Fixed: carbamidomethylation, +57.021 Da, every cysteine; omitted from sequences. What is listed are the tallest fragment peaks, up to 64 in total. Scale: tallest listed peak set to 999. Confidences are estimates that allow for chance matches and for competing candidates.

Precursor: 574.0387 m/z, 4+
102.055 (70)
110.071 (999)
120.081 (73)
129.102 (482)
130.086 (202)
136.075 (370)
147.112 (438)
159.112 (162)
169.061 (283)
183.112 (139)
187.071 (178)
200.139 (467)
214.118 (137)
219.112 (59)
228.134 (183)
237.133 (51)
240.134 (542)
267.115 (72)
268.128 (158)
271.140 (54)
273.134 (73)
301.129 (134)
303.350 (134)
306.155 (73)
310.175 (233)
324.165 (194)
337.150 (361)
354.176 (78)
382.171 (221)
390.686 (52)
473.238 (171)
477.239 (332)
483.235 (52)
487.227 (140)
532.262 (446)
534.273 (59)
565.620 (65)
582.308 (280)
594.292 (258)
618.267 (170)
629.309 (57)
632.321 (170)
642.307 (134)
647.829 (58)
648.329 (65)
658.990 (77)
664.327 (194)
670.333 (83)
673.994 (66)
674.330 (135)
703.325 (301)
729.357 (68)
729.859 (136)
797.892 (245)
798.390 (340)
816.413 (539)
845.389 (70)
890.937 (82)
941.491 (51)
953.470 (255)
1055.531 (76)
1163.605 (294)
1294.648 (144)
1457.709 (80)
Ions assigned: a1 = 102.055, immonium H = 110.071, y1-H2O = 129.102, y1-NH3 = 130.086, immonium Y = 136.075, y1 = 147.112, b2-H2O = 169.061, b2 = 187.071, int NI-CO = 200.139, int VN = 214.118, int NI = 228.134, int VH = 237.133, b3-H2O = 268.128, int GVN = 271.140, int HY-CO = 273.134, int HY = 301.129, int SVH-H2O = 306.155, y2 = 310.175, int SVH = 324.165, b4-H2O = 382.171, y3 = 473.238, y7^2+ = 477.239, int SVHY = 487.227, y12^3+ = 532.262, y9^2+ = 582.308, y14^3+ = 594.292, y10^2+ = 647.829, y10^2+ isotope = 648.329, y5 = 703.325, y11^2+ = 729.357, y12^2+ = 797.892, y12^2+ isotope = 798.390, y6 = 816.413, y14^2+ = 890.937, y7 = 953.470, y9 = 1163.605, y10 = 1294.648, y11 = 1457.709
Suggested sequence: EGVNISVHYMPLHLTEYYK (confident, 99%)
PTMs: none | Chemical formula: C106H157N25O30S | Calculated monoisotopic mass: 2292.1249 Da | Bonds covered: 12 of 18 | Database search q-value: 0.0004 | Stretches of unproven order: E1-G2, V3-I5, S6-V7, P11-L12, T15-E16

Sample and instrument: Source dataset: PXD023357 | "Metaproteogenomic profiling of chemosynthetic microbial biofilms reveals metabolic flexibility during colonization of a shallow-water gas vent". The sample: organism: microbial mat metagenome (Epsilon- and Gammaproteobacteria); material: filamentous microbial biofilm; setting: shallow-water marine gas vent, about 3 m depth; extract: total protein, Laemmli buffer and urea, in-gel trypsin digest; method: label-free nanoLC-MS/MS, C18, Q Exactive HF, data-dependent acquisition. Proteins were proteolysed with trypsin.